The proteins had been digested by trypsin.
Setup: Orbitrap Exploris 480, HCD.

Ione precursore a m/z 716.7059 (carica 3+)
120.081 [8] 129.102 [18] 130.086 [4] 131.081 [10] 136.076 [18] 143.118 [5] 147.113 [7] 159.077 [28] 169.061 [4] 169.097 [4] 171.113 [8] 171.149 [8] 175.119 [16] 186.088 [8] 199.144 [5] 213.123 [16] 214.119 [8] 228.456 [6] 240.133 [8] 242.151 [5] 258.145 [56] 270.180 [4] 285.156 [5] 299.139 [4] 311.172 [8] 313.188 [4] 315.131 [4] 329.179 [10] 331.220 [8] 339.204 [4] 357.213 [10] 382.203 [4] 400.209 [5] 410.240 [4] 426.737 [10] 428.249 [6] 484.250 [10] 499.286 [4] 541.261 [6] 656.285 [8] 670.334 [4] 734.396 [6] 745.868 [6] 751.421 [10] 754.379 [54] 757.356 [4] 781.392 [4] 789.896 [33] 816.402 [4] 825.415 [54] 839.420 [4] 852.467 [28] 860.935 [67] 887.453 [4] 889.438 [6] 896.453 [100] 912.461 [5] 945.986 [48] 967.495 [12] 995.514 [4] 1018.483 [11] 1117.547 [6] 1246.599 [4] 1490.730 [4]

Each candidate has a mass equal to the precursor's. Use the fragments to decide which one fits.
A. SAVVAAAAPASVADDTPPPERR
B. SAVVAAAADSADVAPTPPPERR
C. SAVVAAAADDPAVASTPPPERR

A, sequence SAVVAAAAPASVADDTPPPERR. Number of matched b and y ions: 20 for A, 17 for B and 17 for C.

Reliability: firm
Peak assignments:
- a2, 131.08
- internal-AV-CO, 143.12
- b2, 159.08
- internal-AP, 169.10
- internal-AV, 171.11
- internal-VV-CO, 171.15
- y1, 175.12
- internal-VV, 199.14
- internal-AAA, 214.12
- b3-H2O, 240.13
- internal-VAA, 242.15
- b3, 258.15
- internal-AVV, 270.18
- internal-AAAA, 285.16
- internal-AAAP, 311.17
- internal-VAAA, 313.19
- y2, 331.22
- b4-H2O, 339.20
- b4, 357.21
- b5-H2O, 410.24
- y7^2+, 426.74
- b5, 428.25
- y8^2+, 484.25
- b6, 499.29
- internal-PASVAD, 541.26
- y12^2+, 670.33
- y6-NH3, 734.40
- y14-NH3^2+, 745.87
- y6, 751.42
- y14^2+, 754.38
- y15^2+, 789.90
- y16^2+, 825.42
- y7, 852.47
- y17^2+, 860.94
- y18-H2O^2+, 887.45
- y18^2+, 896.45
- y19^2+, 945.99
- y8, 967.50
- y20^2+, 995.51
- y14-NH3, 1490.73